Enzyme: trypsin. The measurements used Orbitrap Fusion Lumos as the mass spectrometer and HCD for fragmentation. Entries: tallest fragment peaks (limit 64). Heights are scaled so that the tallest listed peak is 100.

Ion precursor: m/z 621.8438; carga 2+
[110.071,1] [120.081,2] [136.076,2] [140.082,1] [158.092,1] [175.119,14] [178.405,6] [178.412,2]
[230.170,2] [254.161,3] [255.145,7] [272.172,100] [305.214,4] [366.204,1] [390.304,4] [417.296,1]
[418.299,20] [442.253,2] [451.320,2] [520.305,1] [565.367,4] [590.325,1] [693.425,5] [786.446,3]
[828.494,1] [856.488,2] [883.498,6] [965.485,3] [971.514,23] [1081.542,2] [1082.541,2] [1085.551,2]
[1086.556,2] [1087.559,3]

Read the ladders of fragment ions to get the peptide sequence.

Precursor at m/z 621.8438 and 2+, hence neutral mass 1241.673 Da.

b series read N-terminus first; origin at a proton (1.007):
b1 418.299: +417.292 = L/I with the terminal +304.21
b2 565.367: +147.068 = F
b3 693.425: +128.058 = Q
b4 856.488: +163.063 = Y
b5 971.514: +115.026 = D
MH+ less water exceeds the last b ion by 253.16, corresponding to a gap that may be P + R (this step gives no order)

That gives (tmtpro)-LFQYD[253.16 Da]; these steps do not settle the rest. Read L as L or I.

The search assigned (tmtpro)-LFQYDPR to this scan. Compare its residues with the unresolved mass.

- PR: calculated 253.154, observed 253.16
Total: 1241.673 Da calculated, 1241.673 Da from the precursor.

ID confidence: secure
Peak annotations: 272.172 y2, 971.514 b5, 418.299 b1, 175.119 y1, 255.145 y2-NH3, 693.425 b3, 390.304 a1, 565.367 b2, 305.214 tag ion, 254.161 y2-H2O, 856.488 b4, 120.081 imm. F, 136.076 imm. Y, 158.092 y1-NH3, 828.494 a4